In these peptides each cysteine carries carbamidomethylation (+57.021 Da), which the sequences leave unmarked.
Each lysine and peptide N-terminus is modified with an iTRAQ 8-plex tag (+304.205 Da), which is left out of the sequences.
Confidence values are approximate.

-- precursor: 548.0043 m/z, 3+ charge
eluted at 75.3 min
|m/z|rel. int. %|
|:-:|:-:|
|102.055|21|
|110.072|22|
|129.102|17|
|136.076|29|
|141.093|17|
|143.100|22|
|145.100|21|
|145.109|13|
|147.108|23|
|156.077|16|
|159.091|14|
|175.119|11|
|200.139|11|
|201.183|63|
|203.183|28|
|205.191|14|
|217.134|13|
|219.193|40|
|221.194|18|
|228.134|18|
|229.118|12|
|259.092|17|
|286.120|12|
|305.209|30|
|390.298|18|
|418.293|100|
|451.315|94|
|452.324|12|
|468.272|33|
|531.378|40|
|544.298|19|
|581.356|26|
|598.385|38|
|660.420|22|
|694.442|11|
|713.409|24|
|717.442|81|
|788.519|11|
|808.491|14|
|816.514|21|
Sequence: LIEGVLDFK
Assignment confidence: 99%
Mods: only the fixed ones
Theoretical neutral mass: 1640.9963 Da
Bonds covered: 8 of 8
Species: Homo sapiens
Neutral mass: 1640.991 Da
Order not fixed by the main ion series: none
Fragment ions: 102.055 imm. E, 229.118 LD internal, 305.209 whole tag, 390.298 a1, 418.293 b1, 451.315 y1, 531.378 b2, 581.356 y2-NH3, 598.385 y2, 660.420 b3, 713.409 y3, 717.442 b4, 788.519 a5, 808.491 y4-H2O, 816.514 b5

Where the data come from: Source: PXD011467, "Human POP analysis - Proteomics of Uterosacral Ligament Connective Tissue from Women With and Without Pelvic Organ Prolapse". The sample material stems from Homo sapiens. Recorded for this sample: material: uterosacral ligament connective tissue. Proteolytic enzyme: trypsin. Instrument = Q Exactive.